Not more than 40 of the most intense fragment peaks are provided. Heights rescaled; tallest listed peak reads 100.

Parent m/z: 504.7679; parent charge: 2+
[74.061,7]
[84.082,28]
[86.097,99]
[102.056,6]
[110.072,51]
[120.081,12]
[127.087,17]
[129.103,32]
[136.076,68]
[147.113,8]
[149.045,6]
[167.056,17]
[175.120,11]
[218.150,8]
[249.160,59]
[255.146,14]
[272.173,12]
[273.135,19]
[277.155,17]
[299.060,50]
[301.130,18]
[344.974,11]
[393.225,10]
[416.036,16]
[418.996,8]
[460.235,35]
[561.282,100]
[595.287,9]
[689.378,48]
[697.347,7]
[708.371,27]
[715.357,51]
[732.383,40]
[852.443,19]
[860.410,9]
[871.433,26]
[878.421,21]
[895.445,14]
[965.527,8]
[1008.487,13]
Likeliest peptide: IYK(carb)TGMPR, highly likely, 90%
Modified residues: carbamylation on K3
Mass error: -1.0 ppm
Marked peaks: T immonium = 74.061; L/I immonium = 86.097; Y immonium = 136.076; y1 = 175.120; a2 = 249.160; y2-NH3 = 255.146; y2 = 272.173; b2 = 277.155; y4 = 460.235; y5 = 561.282; y6-NH3 = 715.357; y6 = 732.383; y7-NH3 = 878.421; y7 = 895.445

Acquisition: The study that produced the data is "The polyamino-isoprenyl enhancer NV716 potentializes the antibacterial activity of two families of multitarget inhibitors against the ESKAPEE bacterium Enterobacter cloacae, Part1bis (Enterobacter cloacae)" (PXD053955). The sample originates from Enterobacter cloacae. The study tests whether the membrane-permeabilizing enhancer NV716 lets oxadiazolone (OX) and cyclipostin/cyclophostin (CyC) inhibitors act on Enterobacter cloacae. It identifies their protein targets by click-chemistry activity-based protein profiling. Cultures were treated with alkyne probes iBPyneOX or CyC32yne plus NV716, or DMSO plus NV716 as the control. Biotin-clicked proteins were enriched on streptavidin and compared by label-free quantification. Sample conditions: strain: ATCC 23355; material: cell lysate; extract: streptavidin enrichment of click-labelled proteins. Peptides were produced with trypsin as the protease. Instrument | Q Exactive Plus. Multiply charged fragments may be listed at their singly charged m/z, since the data were charge-deconvoluted.